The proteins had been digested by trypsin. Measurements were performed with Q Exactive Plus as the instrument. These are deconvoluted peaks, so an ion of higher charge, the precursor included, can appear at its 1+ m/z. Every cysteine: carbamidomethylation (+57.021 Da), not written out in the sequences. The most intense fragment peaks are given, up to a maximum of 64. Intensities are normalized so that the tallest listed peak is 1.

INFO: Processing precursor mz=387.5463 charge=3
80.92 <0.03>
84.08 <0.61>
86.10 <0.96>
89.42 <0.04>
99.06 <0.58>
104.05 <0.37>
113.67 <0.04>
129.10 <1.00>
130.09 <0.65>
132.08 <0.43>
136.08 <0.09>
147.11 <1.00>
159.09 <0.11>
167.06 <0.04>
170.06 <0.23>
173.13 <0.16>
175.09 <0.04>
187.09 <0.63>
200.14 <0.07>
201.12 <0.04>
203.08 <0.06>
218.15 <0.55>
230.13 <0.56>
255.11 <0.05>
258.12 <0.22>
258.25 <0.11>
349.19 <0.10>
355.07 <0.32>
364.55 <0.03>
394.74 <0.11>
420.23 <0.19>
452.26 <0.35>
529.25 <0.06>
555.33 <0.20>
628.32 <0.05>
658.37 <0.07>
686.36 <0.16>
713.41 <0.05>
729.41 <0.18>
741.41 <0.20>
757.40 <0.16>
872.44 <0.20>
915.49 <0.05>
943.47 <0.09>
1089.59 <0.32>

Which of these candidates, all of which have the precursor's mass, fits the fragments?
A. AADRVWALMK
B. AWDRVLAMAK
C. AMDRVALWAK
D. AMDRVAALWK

B, sequence AWDRVLAMAK. Matches (b and y ions) = 3 for A, 12 for B, 6 for C and 3 for D.

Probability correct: 0.99
Matched peaks:
y1-H2O	129.10
y1	147.11
immonium L/I	86.10
y1-NH3	130.09
immonium K-NH3	84.08
a2	230.13
y2	218.15
immonium M	104.05
y8 2+	452.26
y9	1089.59
b2	258.12
b6	741.41
y4	420.23
immonium W	159.09
y7 2+	394.74
y3	349.19
b8	943.47
y2-H2O	200.14
b4	529.25
int. AM	203.08
a8	915.49
b5	628.32
a6	713.41
y2-NH3	201.12
int. AM-CO	175.09